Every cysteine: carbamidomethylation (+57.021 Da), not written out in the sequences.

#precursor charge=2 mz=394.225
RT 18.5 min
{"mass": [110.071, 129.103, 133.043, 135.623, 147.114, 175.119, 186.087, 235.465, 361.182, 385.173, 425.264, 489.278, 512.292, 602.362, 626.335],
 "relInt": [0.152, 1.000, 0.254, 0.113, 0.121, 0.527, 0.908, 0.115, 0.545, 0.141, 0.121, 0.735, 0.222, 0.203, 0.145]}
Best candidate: ANIKGER
Probability: 98%
PTMs: none
Elemental formula: C32H58N12O11
Share of listed intensity explained: 55%
Bonds covered: 4 of 6
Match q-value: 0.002
Neutral mass: 786.435 Da
Residues the ladder does not order: A1-N2, G5-E6
Peak assignments: 175.119: y1, 186.087: b2, 361.182: y3, 489.278: y4, 602.362: y5

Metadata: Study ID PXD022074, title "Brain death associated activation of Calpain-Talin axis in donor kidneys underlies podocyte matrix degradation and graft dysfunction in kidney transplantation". Organism(s): Homo sapiens. Recorded for this sample: run type: fraction series; material: kidney cortex biopsy, pooled; fraction: gel slice 07. enzyme=trypsin. The peptides were measured on Q Exactive HF.